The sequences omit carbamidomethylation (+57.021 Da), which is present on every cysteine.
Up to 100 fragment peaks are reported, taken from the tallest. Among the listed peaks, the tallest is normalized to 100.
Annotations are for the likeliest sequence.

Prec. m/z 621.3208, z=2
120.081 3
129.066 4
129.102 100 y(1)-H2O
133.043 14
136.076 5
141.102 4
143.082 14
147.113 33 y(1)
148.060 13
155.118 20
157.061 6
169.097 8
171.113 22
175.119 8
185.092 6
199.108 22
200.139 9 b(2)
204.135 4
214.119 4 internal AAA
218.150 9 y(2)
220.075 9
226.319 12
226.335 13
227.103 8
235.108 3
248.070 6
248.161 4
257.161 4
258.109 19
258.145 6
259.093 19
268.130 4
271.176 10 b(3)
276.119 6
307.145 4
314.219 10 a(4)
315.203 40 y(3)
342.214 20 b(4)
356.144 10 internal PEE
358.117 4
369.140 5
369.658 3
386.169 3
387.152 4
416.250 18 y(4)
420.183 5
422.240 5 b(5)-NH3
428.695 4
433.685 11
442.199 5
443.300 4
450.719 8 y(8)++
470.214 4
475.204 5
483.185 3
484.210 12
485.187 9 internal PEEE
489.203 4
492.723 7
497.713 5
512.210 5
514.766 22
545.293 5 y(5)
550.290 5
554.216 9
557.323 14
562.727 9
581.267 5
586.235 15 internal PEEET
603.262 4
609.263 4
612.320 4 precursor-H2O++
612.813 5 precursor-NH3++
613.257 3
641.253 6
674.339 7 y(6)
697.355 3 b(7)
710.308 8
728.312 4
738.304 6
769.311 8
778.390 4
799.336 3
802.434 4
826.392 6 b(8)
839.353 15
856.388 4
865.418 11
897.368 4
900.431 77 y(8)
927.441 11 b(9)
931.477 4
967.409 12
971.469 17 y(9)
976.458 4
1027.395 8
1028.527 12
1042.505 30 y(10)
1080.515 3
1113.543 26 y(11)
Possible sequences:
1) KAAAPEEETPAK, 99%
Chemical formula: C53H88N14O20 | Calculated monoisotopic mass: 1240.6299 Da | Matched intensity: 47% | Cleavages seen: 10 of 11 | Source protein: Neurofilament heavy polypeptide (Nefh, P16884) | Neutral mass: 1240.627 Da
Likely also present: TPSASHEEQQE, 2+, precursor 621.76. Ions: y(1) (148.060); b(2) (199.108); y(2) (276.119); b(6) (581.267); b(7) (710.308); b(8) (839.353); b(9) (967.409)

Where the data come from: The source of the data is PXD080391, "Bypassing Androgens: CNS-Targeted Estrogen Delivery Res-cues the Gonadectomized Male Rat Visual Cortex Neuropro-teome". Taxonomy: Rattus norvegicus. Sample conditions: strain: Brown Norway; material: visual cortex; treatment: orchiectomy. Protease used: trypsin. The measurements were made on Orbitrap Exploris 480.